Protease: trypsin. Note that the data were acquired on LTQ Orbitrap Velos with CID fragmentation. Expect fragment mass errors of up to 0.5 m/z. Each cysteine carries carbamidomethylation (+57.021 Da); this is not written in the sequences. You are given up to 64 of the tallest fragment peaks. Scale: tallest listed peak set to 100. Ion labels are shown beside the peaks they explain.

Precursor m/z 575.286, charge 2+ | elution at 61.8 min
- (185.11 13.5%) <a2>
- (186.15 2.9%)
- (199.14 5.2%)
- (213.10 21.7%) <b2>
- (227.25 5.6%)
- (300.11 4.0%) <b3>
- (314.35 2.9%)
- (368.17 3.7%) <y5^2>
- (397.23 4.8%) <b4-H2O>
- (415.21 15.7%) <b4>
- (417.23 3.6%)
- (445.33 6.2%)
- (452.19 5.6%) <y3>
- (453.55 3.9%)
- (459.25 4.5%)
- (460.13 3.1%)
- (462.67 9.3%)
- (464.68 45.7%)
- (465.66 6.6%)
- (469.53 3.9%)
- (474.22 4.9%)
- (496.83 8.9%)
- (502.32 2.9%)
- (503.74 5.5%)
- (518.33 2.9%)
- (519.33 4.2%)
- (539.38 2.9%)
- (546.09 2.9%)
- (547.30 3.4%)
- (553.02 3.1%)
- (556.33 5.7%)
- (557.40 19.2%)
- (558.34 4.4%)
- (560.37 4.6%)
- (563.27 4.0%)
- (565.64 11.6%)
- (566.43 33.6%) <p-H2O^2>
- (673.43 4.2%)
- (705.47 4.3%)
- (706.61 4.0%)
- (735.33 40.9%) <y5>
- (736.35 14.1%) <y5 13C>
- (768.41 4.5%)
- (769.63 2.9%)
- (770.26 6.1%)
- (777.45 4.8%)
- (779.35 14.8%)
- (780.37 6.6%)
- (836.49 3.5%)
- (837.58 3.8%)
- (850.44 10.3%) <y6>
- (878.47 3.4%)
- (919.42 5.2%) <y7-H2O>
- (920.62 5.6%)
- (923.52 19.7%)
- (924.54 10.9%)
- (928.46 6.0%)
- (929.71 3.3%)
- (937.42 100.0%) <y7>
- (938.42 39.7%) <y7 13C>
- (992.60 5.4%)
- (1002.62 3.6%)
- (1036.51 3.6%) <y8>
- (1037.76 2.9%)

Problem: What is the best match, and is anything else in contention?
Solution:
1. IVSDPWYNR - 0.99

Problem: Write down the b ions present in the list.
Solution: b2, b3 and b4.

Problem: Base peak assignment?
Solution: The peak at m/z 937.42 comes from y7, that is, the last 7 residues (SDPWYNR), charge 1+.

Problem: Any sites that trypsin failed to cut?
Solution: Zero missed sites.